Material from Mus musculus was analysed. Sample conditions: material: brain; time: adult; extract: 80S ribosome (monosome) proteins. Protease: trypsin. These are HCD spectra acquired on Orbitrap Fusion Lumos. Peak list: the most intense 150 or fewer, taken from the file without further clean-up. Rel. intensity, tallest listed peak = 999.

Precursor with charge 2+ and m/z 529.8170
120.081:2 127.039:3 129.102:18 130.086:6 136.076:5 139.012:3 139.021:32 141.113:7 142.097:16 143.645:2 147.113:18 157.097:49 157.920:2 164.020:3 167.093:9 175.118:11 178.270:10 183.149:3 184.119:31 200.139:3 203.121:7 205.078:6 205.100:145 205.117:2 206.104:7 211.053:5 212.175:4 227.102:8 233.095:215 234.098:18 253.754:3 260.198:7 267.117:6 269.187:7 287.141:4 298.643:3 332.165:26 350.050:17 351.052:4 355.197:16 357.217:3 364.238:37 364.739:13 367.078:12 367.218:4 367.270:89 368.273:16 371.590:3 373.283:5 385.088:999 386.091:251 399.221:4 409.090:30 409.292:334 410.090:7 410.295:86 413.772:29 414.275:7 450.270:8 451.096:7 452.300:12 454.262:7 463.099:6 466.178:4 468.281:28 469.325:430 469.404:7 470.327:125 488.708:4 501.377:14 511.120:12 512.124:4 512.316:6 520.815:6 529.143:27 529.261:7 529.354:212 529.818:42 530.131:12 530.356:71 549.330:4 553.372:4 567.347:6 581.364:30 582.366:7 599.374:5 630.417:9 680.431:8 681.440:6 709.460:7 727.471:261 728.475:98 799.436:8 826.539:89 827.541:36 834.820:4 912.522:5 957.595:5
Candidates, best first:
1) TMVPEKLLK | very high, 99%
Monoisotopic mass: 1057.6206 Da
Mass error: -1.0 ppm
Matched intensity: 28%
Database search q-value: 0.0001
From protein: Clathrin coat assembly protein AP180 (Snap91, Q61548)
Residues: 158-166
Taxon: Mus musculus
Precursor neutral mass: 1057.619 Da
Residues whose order the peaks leave open: T1-M2
Peaks accounted for: y6 = 727.471; b2 = 233.095; a2 = 205.100; y6 iso1 = 728.475; y7 = 826.539; precursor^2 = 529.818; y6^2 = 364.238; y7 iso1 = 827.541; int PEKLL = 581.364; y7^2 = 413.772; int PEKL = 468.281; b3 = 332.165; y1 = 147.113; y1-H2O = 129.102; b2 iso1 = 234.098; int PEK = 355.197; y4 = 501.377; y6^2 iso1 = 364.739; y5 = 630.417; b7 = 799.436; a2 iso1 = 206.104; y7^2 iso1 = 414.275; y2 = 260.198; int PEKLL iso1 = 582.366; y6-H2O = 709.460; y1-NH3 = 130.086; precursor-H2O^2 = 520.815; b8 = 912.522; y3 = 373.283